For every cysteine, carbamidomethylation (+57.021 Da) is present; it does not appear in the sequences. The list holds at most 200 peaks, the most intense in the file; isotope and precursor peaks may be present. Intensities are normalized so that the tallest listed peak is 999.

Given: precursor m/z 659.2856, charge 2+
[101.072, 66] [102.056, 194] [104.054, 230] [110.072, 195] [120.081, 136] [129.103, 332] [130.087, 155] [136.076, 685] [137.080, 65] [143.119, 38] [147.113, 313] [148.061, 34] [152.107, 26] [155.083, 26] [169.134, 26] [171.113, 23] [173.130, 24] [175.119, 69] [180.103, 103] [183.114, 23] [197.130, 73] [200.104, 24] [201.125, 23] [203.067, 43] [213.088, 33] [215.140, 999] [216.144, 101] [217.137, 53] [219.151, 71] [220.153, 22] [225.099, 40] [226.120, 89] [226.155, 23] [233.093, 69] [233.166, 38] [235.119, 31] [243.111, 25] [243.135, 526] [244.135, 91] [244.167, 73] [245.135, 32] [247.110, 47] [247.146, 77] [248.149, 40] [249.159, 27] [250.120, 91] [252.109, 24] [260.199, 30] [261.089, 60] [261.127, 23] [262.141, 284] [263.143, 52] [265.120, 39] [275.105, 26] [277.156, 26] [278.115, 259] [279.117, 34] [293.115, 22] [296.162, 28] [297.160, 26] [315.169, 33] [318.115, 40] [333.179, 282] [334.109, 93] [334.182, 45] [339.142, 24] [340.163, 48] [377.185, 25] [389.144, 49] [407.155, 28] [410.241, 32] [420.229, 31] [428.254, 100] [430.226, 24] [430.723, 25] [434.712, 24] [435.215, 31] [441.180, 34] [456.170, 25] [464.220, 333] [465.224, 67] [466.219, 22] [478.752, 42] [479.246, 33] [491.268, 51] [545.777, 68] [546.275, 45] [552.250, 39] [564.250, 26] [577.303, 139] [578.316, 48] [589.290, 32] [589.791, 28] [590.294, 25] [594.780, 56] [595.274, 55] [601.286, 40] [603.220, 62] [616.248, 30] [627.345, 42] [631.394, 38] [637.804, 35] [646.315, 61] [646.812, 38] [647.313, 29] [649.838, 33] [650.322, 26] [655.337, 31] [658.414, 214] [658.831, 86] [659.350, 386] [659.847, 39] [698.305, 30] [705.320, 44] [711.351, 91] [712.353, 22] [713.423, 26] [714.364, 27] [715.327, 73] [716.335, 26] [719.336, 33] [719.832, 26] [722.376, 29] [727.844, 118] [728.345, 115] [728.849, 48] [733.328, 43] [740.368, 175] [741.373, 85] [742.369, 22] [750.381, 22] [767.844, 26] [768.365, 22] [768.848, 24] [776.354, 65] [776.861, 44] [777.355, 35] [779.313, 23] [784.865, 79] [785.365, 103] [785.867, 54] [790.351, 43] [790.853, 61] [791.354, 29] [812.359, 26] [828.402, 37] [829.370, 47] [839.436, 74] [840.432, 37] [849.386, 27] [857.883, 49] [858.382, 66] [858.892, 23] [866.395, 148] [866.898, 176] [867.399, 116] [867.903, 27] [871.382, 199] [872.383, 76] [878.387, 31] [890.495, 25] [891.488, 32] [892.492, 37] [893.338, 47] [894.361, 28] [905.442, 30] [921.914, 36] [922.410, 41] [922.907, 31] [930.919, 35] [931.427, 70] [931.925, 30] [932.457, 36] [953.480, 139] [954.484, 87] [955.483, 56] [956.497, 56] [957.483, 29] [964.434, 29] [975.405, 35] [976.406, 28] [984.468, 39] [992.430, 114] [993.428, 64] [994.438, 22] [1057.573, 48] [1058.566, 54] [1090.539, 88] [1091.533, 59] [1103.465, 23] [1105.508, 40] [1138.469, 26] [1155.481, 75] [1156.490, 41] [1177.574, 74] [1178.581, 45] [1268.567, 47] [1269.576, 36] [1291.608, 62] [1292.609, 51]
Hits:
1. SDMICGYACLK | 0.99
PTMs: only the fixed ones; Formula: C54H88N14O18S3; Monoisotopic mass: 1316.5563 Da; Precursor mass error: +0.3 ppm; Matched intensity: 17%; Backbone bonds with an ion: 8 of 10; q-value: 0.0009; Organism: Homo sapiens; Precursor neutral mass: 1316.557 Da; Residues whose order the peaks leave open: S1-D2, G6-Y7
Annotation: 104.054 = imm M; 129.103 = y1-H2O; 130.087 = y1-NH3; 136.076 = imm Y; 137.080 = imm Y M+1; 147.113 = y1; 203.067 = b2; 260.199 = y2; 334.109 = b3; 420.229 = y3; 491.268 = y4; 711.351 = y6; 712.353 = y6 M+1; 871.382 = y7; 872.383 = y7 M+1; 984.468 = y8
Further peaks fit a co-eluting peptide: LEYNYNSHNVYIMADK (3+, m/z 658.64): 243.135 = b2; 262.141 = y2; 333.179 = y3; 464.220 = y4; 577.303 = y5; 740.368 = y6; 839.436 = y7; 953.480 = y8; 1090.539 = y9; 1177.574 = y10; 1291.608 = y11

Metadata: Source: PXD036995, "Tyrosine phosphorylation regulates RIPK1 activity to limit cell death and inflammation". This one is from Homo sapiens. Sample details: strain: HEK293T; material: cells; genotype: overexpression of Flag-tagged human RIPK1; treatment: anti-Flag pull-down of Flag-RIPK1; extract: anti-Flag immunoprecipitate, in-gel tryptic digest. Proteolysis: trypsin. Precursors were fragmented using HCD; instrument: Orbitrap Fusion.